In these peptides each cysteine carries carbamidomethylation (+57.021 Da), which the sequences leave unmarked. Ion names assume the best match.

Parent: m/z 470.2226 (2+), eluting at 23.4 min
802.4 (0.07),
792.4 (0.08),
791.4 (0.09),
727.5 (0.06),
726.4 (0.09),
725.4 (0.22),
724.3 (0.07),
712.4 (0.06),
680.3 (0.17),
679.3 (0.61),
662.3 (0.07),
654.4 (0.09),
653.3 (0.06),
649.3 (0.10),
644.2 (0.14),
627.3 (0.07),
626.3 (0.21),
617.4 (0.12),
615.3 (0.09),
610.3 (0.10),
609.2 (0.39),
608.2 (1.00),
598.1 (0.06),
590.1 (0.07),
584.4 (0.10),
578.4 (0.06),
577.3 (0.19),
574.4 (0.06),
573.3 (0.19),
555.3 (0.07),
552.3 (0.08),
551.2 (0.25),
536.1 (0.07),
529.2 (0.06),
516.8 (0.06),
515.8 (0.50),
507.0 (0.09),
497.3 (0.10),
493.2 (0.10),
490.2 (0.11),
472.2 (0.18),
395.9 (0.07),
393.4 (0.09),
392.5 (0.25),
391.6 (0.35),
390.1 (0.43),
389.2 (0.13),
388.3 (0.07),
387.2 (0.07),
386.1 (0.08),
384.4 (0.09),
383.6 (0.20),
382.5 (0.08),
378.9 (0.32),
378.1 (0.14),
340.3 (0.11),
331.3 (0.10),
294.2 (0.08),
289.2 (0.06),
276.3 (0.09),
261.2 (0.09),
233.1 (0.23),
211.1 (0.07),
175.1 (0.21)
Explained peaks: y5+ (679.3) | y4+ (551.2) | a2+ (233.1) | y1+ (175.1) | y5+ 13C (680.3) | b3+ (389.2) | y5++ (340.3) | y2+ (276.3) | b2+ (261.2) | y4+ 13C (552.3) | y3-H2O+ (386.1) | b4+ (536.1) | y5-NH3+ (662.3)
Plausible peptides:
  M[Oxidation]IQM[Oxidation]QTR | secure
Theoretical neutral mass: 938.4314 Da
Matched intensity: 22%
Bonds covered: 5 of 6
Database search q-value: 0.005

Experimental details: Conditions of this sample: organism: Bdellovibrio bacteriovorus; material: cells; extract: sucrose gradient top fraction (soluble cytosolic proteins); method: LTQ Orbitrap Velos, CID, 120 min stepped gradient. enzyme=trypsin. The experiment used CID for fragmentation. Low-resolution MS/MS; allow 0.5 m/z on fragment masses.